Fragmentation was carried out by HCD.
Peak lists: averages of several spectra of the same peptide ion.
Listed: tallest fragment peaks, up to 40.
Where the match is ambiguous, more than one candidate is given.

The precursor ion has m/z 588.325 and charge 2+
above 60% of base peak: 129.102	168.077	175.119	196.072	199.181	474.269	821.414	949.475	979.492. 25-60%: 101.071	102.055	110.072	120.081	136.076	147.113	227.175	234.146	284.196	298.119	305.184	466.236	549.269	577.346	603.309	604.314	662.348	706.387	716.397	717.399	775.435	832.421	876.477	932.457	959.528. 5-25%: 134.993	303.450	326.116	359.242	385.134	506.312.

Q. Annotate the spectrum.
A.
| m/z | ion |
|---|---|
| 175.119 | y1 +R |
| 359.242 | y3 +LA |
| 506.312 | y4 +F |
| 577.346 | y5 +A |
| 706.387 | y6 +E |
| 821.414 | y7 +D |
| 949.475 | y8 +Q |
| 227.175 | b2 +LL |
| 932.457 | y8-NH3 |
| 466.236 | y8-H2O²⁺ |
| 199.181 | a2 |
| 101.071 | imm. Q |
| 102.055 | imm. E |
| 120.081 | imm. F |

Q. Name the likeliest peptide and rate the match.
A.
1. LLQDEAFLAR (almost certain)